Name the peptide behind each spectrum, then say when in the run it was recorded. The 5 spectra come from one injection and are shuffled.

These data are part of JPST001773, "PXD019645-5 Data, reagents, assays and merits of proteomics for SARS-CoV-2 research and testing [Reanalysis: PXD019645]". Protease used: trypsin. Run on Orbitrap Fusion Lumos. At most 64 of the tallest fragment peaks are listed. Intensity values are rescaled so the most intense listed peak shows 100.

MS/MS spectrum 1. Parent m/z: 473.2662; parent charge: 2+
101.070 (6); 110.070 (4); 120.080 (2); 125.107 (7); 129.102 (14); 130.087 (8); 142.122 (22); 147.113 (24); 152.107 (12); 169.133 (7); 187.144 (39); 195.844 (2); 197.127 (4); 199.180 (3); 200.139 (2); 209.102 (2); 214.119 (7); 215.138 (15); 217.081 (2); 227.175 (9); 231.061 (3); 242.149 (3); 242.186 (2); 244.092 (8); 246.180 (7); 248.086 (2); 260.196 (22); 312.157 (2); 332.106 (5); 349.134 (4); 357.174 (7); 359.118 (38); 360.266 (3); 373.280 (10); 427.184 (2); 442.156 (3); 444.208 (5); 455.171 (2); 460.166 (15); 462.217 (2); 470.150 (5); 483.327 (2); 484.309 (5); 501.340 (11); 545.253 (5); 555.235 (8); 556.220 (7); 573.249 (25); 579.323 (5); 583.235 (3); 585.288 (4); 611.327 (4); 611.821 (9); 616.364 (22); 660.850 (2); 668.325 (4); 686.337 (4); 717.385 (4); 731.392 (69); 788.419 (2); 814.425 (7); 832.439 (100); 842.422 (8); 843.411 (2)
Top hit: LTDDQLIK
Chance of being right: 99%
Other candidates: none close
Assignments: 101.070 Q immonium, 129.102 y1-18, 130.087 y1-17, 147.113 y1, 187.144 a2, 197.127 b2-18, 199.180 internal LI-28, 215.138 b2, 217.081 internal TD, 227.175 internal LI, 231.061 internal DD, 242.149 internal QL, 242.186 y2-18, 244.092 internal DQ, 260.196 y2, 312.157 b3-18, 332.106 internal TDD, 357.174 internal DQL, 359.118 internal DDQ, 373.280 y3, 427.184 b4-18, 460.166 internal TDDQ, 483.327 y4-18, 484.309 y4-17, 501.340 y4, 545.253 a5, 555.235 b5-18, 556.220 b5-17, 573.249 b5, 616.364 y5, 668.325 b6-18, 686.337 b6, 731.392 y6, 814.425 y7-18, 832.439 y7
Elution time: 7.4 minutes

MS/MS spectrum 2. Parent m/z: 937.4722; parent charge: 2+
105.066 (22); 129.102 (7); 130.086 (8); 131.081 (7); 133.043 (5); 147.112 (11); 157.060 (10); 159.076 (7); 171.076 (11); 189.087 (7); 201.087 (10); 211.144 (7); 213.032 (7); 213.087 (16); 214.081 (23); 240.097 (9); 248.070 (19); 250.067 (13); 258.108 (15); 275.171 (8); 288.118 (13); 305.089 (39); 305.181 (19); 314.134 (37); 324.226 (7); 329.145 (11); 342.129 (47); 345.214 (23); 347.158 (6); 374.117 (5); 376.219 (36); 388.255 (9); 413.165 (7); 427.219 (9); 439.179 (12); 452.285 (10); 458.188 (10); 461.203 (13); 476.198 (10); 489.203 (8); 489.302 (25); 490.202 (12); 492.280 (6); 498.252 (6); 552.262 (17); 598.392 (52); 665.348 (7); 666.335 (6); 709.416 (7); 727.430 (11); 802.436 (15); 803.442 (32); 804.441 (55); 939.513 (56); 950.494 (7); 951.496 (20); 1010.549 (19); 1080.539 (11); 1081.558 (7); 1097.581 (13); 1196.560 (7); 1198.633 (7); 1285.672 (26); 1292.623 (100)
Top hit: TSSAELSTSAPDEPLLQK
Chance of being right: 99%
Other candidates: none close
Assignments: 129.102 y1-18, 130.086 y1-17, 147.112 y1, 171.076 b2-18, 189.087 b2, 258.108 b3-18, 275.171 y2, 288.118 internal SAE, 324.226 internal PLL, 329.145 b4-18, 342.129 internal PDE, 347.158 b4, 388.255 y3, 413.165 internal APDE, 439.179 internal PDEP, 452.285 internal PLLQ, 458.188 b5-18, 476.198 b5, 552.262 internal PDEPL, 598.392 y5, 665.348 internal PDEPLL, 709.416 y6-18, 727.430 y6, 939.513 y8, 1010.549 y9, 1097.581 y10, 1198.633 y11, 1285.672 y12
Elution time: 9.8 minutes

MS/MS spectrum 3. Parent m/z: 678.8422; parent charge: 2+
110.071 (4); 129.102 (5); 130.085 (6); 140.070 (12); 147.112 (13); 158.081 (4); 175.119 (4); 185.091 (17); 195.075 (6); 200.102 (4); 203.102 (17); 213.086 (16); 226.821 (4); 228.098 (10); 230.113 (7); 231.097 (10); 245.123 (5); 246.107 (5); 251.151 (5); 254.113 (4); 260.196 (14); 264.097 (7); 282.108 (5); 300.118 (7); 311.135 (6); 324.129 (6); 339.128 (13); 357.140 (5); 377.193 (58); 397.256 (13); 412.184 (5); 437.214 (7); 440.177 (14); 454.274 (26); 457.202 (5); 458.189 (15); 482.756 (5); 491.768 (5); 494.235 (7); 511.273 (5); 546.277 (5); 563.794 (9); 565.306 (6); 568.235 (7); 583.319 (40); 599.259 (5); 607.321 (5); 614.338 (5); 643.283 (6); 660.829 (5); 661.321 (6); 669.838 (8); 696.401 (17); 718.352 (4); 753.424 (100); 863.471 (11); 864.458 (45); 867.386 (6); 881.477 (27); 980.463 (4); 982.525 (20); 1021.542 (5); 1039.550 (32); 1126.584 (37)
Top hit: ETSGTQGIEGHLK
Chance of being right: 99%
Other candidates: none close
Assignments: 110.071 H immonium, 129.102 y1-18, 130.085 y1-17, 147.112 y1, 203.102 a2, 213.086 b2-18, 228.098 internal TSG-18, 230.113 internal TQ, 231.097 b2, 246.107 internal TSG, 251.151 internal HL, 260.196 y2, 300.118 b3-18, 324.129 internal EGH, 357.140 b4-18, 397.256 y3, 437.214 internal IEGH, 454.274 y4, 458.189 b5-18, 491.768 y9^2, 511.273 y10-18^2, 563.794 y11^2, 565.306 y5-18, 583.319 y5, 669.838 precursor-18^2, 696.401 y6, 753.424 y7, 863.471 y8-18, 864.458 y8-17, 881.477 y8, 982.525 y9, 1021.542 y10-18, 1039.550 y10, 1126.584 y11
Elution time: 4.6 minutes

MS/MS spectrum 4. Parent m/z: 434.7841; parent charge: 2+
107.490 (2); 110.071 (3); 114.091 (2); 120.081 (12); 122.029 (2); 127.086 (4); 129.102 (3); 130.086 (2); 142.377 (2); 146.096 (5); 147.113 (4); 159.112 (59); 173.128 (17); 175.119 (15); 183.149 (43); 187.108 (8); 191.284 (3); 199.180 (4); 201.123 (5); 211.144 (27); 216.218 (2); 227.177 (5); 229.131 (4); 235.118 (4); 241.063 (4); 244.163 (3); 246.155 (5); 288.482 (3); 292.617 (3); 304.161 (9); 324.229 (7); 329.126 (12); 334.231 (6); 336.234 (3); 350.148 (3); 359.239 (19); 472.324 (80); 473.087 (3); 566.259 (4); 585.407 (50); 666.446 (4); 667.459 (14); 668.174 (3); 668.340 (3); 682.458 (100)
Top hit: SVPLILAR
Chance of being right: 99%
Other candidates: none close
Assignments: 159.112 a2, 175.119 y1, 183.149 internal PL-28, 187.108 b2, 199.180 internal LI-28, 211.144 internal PL, 227.177 internal LI, 229.131 y2-17, 246.155 y2, 324.229 internal PLI, 359.239 y3, 472.324 y4, 585.407 y5, 682.458 y6
Elution time: 10.4 minutes

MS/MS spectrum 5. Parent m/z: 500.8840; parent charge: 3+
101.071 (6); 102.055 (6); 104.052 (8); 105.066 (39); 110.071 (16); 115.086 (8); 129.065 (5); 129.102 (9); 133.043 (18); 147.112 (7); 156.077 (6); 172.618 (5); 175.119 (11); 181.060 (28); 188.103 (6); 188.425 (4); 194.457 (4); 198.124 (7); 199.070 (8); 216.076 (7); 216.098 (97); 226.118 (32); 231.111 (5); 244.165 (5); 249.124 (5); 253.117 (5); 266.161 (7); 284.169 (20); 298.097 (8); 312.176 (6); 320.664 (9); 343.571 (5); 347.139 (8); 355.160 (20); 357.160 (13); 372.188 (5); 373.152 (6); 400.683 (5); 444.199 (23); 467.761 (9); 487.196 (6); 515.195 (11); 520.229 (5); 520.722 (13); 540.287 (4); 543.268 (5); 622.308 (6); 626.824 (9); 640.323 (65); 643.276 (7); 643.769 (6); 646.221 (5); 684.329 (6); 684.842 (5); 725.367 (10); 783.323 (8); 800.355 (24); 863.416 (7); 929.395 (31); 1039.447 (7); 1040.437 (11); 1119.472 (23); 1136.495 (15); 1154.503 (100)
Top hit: SQMPQEC[+57.0215]PVC[+57.0215]HK
Chance of being right: 99%
Other candidates: none close
Assignments: 101.071 Q immonium, 102.055 E immonium, 104.052 M immonium, 110.071 H immonium, 129.102 y1-18, 133.043 C(cam) immonium, 147.112 y1, 188.103 a2, 198.124 internal PQ-28, 199.070 b2-17, 216.098 b2, 226.118 internal PQ, 266.161 y2-18, 284.169 y2, 298.097 internal C[+57.0215]H, 320.664 y5^2, 347.139 b3, 355.160 internal PQE, 357.160 internal QMP, 400.683 y6^2, 444.199 b4, 520.229 y8-18^2, 520.722 y8-17^2, 543.268 y4, 640.323 y5, 643.276 y10^2, 783.323 y6-17, 800.355 y6, 929.395 y7, 1039.447 b9-18, 1040.437 b9-17, 1136.495 y9-18, 1154.503 y9
Elution time: 3.8 minutes